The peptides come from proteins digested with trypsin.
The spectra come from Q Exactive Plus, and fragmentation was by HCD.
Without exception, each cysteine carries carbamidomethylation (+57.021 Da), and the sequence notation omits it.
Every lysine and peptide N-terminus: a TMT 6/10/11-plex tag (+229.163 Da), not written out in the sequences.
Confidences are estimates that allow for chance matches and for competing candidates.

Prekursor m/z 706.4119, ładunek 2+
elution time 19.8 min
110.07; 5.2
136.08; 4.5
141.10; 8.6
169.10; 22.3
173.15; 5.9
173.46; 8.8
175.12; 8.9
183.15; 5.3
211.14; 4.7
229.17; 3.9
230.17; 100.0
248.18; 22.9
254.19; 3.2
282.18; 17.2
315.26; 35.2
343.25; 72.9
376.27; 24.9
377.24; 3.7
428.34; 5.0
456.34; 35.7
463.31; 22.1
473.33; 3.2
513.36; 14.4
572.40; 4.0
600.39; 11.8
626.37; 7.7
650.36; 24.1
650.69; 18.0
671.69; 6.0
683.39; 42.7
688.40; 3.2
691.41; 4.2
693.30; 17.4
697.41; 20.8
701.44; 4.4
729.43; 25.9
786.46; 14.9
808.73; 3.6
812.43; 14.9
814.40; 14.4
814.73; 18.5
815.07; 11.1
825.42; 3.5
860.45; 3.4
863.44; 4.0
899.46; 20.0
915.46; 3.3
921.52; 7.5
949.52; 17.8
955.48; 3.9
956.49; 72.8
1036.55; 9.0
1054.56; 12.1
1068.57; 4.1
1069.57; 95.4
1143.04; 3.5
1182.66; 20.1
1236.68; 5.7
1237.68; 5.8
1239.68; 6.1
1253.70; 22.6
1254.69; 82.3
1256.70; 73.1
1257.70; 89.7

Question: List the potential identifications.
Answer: ILGSEGYSK (confidence 0.99)

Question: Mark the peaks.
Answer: 136.08 Y immonium, 230.17 intact tag, 315.26 a1, 343.25 b1, 376.27 y1, 428.34 a2, 456.34 b2, 463.31 y2, 513.36 b3, 572.40 a4, 600.39 b4, 626.37 y3, 683.39 y4, 697.41 p-H2O++, 701.44 a5, 729.43 b5, 786.46 b6, 812.43 y5, 899.46 y6, 921.52 a7, 949.52 b7, 956.49 y7, 1036.55 b8, 1069.57 y8

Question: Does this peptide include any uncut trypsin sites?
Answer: No, none.

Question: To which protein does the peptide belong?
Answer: N-acetyltransferase domain-containing protein (CTHT_0010460, G0S0L7, Chaetomium thermophilum), residues 137 to 145.